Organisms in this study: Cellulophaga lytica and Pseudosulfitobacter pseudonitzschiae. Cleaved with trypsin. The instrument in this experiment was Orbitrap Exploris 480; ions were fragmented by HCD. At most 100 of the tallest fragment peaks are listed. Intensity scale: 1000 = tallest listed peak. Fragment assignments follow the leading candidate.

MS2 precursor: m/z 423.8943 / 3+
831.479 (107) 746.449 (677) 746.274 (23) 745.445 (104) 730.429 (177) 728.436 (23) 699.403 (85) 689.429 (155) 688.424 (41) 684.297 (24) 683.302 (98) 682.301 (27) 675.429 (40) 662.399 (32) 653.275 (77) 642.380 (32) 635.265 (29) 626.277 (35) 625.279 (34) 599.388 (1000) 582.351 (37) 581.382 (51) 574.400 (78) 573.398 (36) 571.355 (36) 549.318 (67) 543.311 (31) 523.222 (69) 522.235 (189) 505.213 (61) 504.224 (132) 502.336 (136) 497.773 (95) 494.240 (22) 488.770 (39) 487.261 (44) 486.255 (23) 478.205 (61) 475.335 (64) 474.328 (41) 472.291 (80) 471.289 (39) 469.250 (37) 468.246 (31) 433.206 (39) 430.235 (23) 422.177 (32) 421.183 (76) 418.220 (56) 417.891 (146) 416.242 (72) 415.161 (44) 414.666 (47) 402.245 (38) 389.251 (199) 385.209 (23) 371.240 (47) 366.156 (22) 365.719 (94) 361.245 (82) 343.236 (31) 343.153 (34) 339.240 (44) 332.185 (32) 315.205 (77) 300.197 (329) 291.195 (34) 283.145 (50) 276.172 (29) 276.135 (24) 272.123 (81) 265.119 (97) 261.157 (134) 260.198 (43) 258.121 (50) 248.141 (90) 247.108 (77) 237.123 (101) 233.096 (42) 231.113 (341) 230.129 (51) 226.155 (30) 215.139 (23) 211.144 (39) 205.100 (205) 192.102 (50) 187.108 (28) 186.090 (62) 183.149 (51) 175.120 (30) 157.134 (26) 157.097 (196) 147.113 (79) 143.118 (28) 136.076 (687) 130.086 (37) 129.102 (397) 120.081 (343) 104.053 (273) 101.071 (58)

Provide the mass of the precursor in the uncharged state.
First m/z − 1.00728, then × 3: 1268.661 Da.

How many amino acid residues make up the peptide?
The peptide has 11 residues.

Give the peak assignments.
y1 at 147.113 | y3 at 261.157 | y4 at 389.251 | y5 at 502.336 | y6 at 599.388 | y6^2+ at 300.197 | y7 at 730.429 | y7^2+ at 365.719 | y8 at 831.479 | y8^2+ at 416.242 | y9^2+ at 497.773 | y9^3+ at 332.185 | b2 at 276.135 | y1-18 at 129.102 | y1-17 at 130.086 | y2-17 at 187.108 | y4-18 at 371.240 | y9-18^2+ at 488.770 | b2-18 at 258.121 | b3-18 at 421.183 | b3-17 at 422.177 | b4-18 at 522.235 | b4-17 at 523.222 | b5-18 at 653.275 | a1 at 101.071 | a2 at 248.141 | precursor-18^3+ at 417.891 | precursor-17^3+ at 418.220 | int(PL-28) at 183.149 | int(TM-28) at 205.100 | int(PL) at 211.144 | int(TM) at 233.096 | int(YT-28) at 237.123 | int(YT-18) at 247.108 | int(YT) at 265.119 | int(PLK) at 339.240 | M immonium at 104.053 | F immonium at 120.081 | Y immonium at 136.076

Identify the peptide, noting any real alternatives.
* QFYTMPLKGGK, 99%